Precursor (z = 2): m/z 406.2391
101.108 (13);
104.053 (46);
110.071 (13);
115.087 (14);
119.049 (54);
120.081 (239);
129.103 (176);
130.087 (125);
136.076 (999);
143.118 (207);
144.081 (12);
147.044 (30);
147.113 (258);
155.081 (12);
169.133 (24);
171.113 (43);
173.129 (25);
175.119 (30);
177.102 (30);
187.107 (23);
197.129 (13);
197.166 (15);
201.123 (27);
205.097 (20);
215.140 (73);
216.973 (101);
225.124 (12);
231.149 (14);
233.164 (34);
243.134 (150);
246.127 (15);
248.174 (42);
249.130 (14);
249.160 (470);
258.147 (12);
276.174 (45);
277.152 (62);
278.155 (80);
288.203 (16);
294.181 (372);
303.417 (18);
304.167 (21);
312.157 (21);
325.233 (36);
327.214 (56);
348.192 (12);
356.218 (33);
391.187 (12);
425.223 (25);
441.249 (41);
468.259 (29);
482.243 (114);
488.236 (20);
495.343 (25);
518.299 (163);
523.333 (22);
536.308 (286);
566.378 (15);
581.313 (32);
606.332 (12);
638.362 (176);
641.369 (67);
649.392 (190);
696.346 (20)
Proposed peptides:
  AVTVFFK (confidence 95%)
PTMs: none | Chemical formula: C41H62N8O9 | Monoisotopic mass: 810.4640 Da | Mass error: -0.4 ppm | Intensity explained: 33% | Bond coverage: 4 of 6 | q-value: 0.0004 | Protein match: Monocarboxylate transporter 2 (SLC16A7, O60669) | Protein's organism: Homo sapiens | Neutral mass: 810.464 Da | Order not fixed by the main ion series: A1-V2, T3-V4
Peak annotations: y2 294.18; y1 147.11; immonium F 120.08; a2 143.12; y1-H2O 129.10; b5 518.30; y1-NH3 130.09; y5 641.37; y2-NH3 277.15; b2 171.11; y3 441.25; immonium K 101.11; int. TVF 348.19

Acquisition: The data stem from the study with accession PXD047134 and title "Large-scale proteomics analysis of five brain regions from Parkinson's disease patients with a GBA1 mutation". The material is from Homo sapiens. The sample: material: brain tissue; clinical group: idiopathic Parkinson's disease. Proteins were subjected to digestion with trypsin. MS2 spectra: HCD, acquired on Q Exactive HF.